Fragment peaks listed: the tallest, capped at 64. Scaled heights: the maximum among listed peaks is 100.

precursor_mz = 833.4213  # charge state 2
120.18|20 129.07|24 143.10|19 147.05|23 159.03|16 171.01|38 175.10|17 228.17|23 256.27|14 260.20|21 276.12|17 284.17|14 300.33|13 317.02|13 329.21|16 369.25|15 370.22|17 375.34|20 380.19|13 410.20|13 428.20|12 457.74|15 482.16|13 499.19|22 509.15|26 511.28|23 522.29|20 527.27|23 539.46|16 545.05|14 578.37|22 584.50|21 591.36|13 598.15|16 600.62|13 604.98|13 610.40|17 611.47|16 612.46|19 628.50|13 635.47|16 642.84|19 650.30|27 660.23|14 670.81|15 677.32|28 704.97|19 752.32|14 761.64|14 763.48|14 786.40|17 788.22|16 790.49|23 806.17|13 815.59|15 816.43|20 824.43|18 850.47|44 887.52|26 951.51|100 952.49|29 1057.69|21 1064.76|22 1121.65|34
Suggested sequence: VAGTSEGITSLQM(+15.99)DIK, probability 99%
Elemental formula: C69H120N18O27S; Monoisotopic mass: 1664.8291 Da; Share of listed intensity explained: 38%; Bonds covered: 12 of 15; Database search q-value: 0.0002; Protein: Polyribonucleotide nucleotidyltransferase (pnp, A0A147J6L8); Location: 494-509; Observed mass: 1664.828 Da
Fragment ions:
120.18|20 [unassigned] 129.07|24 [unassigned] 143.10|19 [a2] 147.05|23 [y1] 159.03|16 [unassigned] 171.01|38 [b2] 175.10|17 [unassigned] 228.17|23 [b3] 256.27|14 [unassigned] 260.20|21 [y2] 276.12|17 [unassigned] 284.17|14 [unassigned] 300.33|13 [unassigned] 317.02|13 [unassigned] 329.21|16 [b4] 369.25|15 [unassigned] 370.22|17 [unassigned] 375.34|20 [y3] 380.19|13 [unassigned] 410.20|13 [unassigned] 428.20|12 [unassigned] 457.74|15 [unassigned] 482.16|13 [unassigned] 499.19|22 [unassigned] 509.15|26 [unassigned] 511.28|23 [unassigned] 522.29|20 [y4] 527.27|23 [b6-H2O] 539.46|16 [unassigned] 545.05|14 [unassigned] 578.37|22 [unassigned] 584.50|21 [unassigned] 591.36|13 [unassigned] 598.15|16 [unassigned] 600.62|13 [unassigned] 604.98|13 [unassigned] 610.40|17 [unassigned] 611.47|16 [unassigned] 612.46|19 [unassigned] 628.50|13 [unassigned] 635.47|16 [unassigned] 642.84|19 [unassigned] 650.30|27 [y5] 660.23|14 [unassigned] 670.81|15 [unassigned] 677.32|28 [unassigned] 704.97|19 [unassigned] 752.32|14 [unassigned] 761.64|14 [unassigned] 763.48|14 [y6] 786.40|17 [unassigned] 788.22|16 [unassigned] 790.49|23 [unassigned] 806.17|13 [unassigned] 815.59|15 [unassigned] 816.43|20 [b9] 824.43|18 [precursor-H2O++] 850.47|44 [y7] 887.52|26 [unassigned] 951.51|100 [y8] 952.49|29 [y8 iso1] 1057.69|21 [unassigned] 1064.76|22 [unassigned] 1121.65|34 [y10]

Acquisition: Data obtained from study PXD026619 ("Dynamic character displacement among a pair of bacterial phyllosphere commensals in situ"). Organisms in this study: Rhizobium sp. Leaf68 and Sphingomonas sp. Leaf257. Proteins were subjected to digestion with trypsin. The measurements used Orbitrap Fusion as the mass spectrometer and HCD for fragmentation. Expect fragment mass errors of up to 0.5 m/z.